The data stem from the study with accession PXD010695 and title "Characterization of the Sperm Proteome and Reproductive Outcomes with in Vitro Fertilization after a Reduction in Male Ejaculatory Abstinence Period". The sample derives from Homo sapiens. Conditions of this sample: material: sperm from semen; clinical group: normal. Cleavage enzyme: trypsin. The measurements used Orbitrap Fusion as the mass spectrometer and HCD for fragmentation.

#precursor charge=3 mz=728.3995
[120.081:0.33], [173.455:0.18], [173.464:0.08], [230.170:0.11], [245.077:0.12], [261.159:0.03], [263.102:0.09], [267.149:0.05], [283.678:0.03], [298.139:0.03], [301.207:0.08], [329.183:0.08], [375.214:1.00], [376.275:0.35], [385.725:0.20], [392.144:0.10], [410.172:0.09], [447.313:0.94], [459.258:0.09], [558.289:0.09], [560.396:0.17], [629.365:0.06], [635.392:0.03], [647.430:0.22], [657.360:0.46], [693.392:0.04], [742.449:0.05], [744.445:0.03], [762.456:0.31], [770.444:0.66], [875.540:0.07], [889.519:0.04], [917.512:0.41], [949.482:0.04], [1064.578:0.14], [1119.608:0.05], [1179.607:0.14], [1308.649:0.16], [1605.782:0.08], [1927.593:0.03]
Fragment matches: 376.28: y1, 447.31: y2, 560.40: y3, 647.43: y4, 762.46: y5, 875.54: y6, 1119.61: y8, 301.21: b1, 558.29: b3, 657.36: b4, 770.44: b5, 917.51: b6, 1064.58: b7, 1179.61: b8, 1308.65: b9, 744.45: y5-H2O, 1605.78: b12-H2O, 629.37: a4, 742.45: a5, 889.52: a6, 245.08: internal DE, 261.16: internal LF, 263.10: internal FD, 392.14: internal FDE, 410.17: internal FFD, 120.08: immonium F, 230.17: whole tag
Ranking:
- [TMT6plex]-APC[Carbamidomethyl]VLFFDELDSIAK[TMT6plex] [0.99]
Monoisotopic mass: 2182.1750 Da
Precursor mass error: +0.8 ppm
Intensity explained: 74%
Bonds covered: 13 of 14
Protein: Transitional endoplasmic reticulum ATPase (VCP, P55072)
Position in protein: 570-584
Neutral mass: 2182.177 Da
Peptide ends: one end was not made by the enzyme
Residues whose order the peaks leave open: P2-C3